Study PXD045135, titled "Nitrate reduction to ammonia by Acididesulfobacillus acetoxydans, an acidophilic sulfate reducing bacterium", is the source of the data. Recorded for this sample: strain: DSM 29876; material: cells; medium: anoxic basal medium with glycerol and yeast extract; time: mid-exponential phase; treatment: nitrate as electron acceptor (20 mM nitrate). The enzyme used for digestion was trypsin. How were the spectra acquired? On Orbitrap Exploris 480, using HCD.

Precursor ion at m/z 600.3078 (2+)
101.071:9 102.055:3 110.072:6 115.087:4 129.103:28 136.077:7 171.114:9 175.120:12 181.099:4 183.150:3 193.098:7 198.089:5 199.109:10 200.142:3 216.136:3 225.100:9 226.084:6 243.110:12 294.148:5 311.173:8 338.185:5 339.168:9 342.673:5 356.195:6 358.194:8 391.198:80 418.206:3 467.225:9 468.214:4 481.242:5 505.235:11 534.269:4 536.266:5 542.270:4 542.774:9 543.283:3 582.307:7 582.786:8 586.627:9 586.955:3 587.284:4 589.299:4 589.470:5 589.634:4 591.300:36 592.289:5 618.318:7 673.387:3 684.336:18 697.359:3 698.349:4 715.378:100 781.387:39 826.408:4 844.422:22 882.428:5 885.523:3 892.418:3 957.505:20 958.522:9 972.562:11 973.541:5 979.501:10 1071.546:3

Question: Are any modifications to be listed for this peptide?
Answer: No reportable modification.

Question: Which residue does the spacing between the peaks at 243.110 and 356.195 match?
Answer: The spacing of 113.085 matches leucine or isoleucine (L/I), whose residue mass is 113.084.

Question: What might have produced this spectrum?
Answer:
* QNLEPLSNER | 99%

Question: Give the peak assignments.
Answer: 715.378: y6 | 591.300: precursor-18^2+ | 844.422: y7 | 957.505: y8 | 175.120: y1 | 243.110: b2 | 505.235: y4 | 339.168: b3-17 | 225.100: b2-18 | 101.071: a1 | 467.225: b4-18 | 358.194: y6^2+ | 618.318: y5 | 356.195: b3 | 226.084: b2-17 | 338.185: b3-18 | 826.408: y7-18 | 698.349: y6-17 | 468.214: b4-17 | 102.055: Imm-E | 1071.546: y9 | 697.359: y6-18 | 418.206: y3

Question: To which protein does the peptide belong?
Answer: DUF445 domain-containing protein (DEACI_1046, A0A8S0VW58), residues 392 to 401.

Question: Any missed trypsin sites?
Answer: No site was missed.

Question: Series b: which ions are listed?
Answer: b2 and b3.